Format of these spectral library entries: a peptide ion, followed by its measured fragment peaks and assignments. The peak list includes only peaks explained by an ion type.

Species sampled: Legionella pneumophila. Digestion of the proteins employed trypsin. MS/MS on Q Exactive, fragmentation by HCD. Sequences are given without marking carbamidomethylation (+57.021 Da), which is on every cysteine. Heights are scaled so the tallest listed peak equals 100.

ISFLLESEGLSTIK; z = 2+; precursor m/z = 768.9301
120.081 (100) = immonium F
129.102 (10) = y1-18
147.113 (13) = y1
171.113 (6) = internal GL
173.129 (12) = a2
183.113 (11) = b2-18
199.181 (9) = internal LL-28
201.123 (21) = b2
215.139 (12) = internal TI
227.175 (9) = internal LL
233.165 (23) = internal FL-28
235.108 (15) = internal SF
243.134 (11) = internal LE
261.160 (21) = internal FL
330.181 (71) = b3-18
348.192 (56) = b3
361.245 (10) = y3
433.281 (16) = a4
443.265 (11) = b4-18
448.277 (18) = y4
461.276 (25) = b4
618.382 (21) = y6
747.427 (11) = y7
834.457 (54) = y8
945.490 (14) = y9-18
963.500 (73) = y9
1076.584 (78) = y10
1189.669 (21) = y11
1336.734 (8) = y12
1423.768 (6) = y13
Match confidence: 0.99

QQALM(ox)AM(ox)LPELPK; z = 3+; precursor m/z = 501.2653
101.071 (21) = a1
102.056 (11) = immonium E
129.102 (38) = y1-18
130.087 (13) = y1-17
147.113 (30) = y1
226.155 (22) = y2-18
240.098 (21) = b2-17
244.166 (90) = y2
292.176 (23) = y5^2
311.135 (14) = b3-17
340.187 (33) = internal LPE
357.250 (30) = y3
423.235 (16) = b4-18
424.219 (10) = b4-17
441.245 (17) = b4
570.271 (14) = b5-18
571.254 (17) = b5-17
583.345 (100) = y5
641.307 (18) = b6-18
642.292 (12) = b6-17
659.318 (25) = b6
696.430 (34) = y6
788.344 (10) = b7-18
Match confidence: 0.99

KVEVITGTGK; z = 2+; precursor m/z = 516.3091
101.108 (5) = a1
129.102 (100) = y1-18
130.086 (5) = y1-17
147.113 (8) = y1
186.124 (3) = y2-18
187.108 (2) = y2-17
200.176 (2) = a2
201.123 (1) = internal VE-28
204.134 (9) = y2
210.160 (4) = b2-18
211.144 (5) = b2-17
215.139 (1) = internal IT
228.171 (7) = b2
229.118 (4) = internal VE
305.182 (5) = y3
328.186 (3) = internal VEV
339.203 (2) = b3-18
340.186 (2) = b3-17
342.202 (1) = internal EVI
344.193 (2) = y4-18
357.213 (3) = b3
362.203 (10) = y4
428.287 (2) = a4
439.255 (2) = b4-17
445.240 (3) = y5-18
456.281 (3) = b4
463.251 (18) = y5
507.304 (2) = prec-18^2
507.795 (6) = prec-17^2
558.324 (2) = y6-18
569.366 (3) = b5
576.335 (19) = y6
670.414 (1) = b6
675.404 (13) = y7
727.435 (1) = b7
786.436 (10) = y8-18
804.446 (50) = y8
867.495 (2) = b9-18
885.503 (4) = b9
903.515 (29) = y9
Match confidence: 0.99

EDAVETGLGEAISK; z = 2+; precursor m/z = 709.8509
102.055 (8) = a1
129.102 (11) = y1-18
130.086 (7) = y1-17
143.118 (15) = internal AV-28
147.113 (12) = y1
171.113 (17) = internal AV
187.071 (10) = internal DA
201.123 (20) = internal IS
227.066 (15) = b2-18
229.118 (26) = internal VE
234.145 (35) = y2
245.077 (39) = b2
258.108 (12) = internal GEA
286.140 (9) = internal DAV
298.103 (37) = b3-18
300.156 (7) = internal AVE
316.114 (97) = b3
347.229 (13) = y3
357.177 (7) = internal GLGE
387.187 (19) = a4
397.171 (22) = b4-18
415.182 (14) = b4
418.266 (22) = y4
547.307 (7) = y5
604.330 (45) = y6
627.262 (7) = b6-18
717.415 (11) = y7
774.436 (58) = y8
875.484 (84) = y9
986.514 (25) = y10-18
1004.526 (100) = y10
1103.596 (21) = y11
Match confidence: 0.90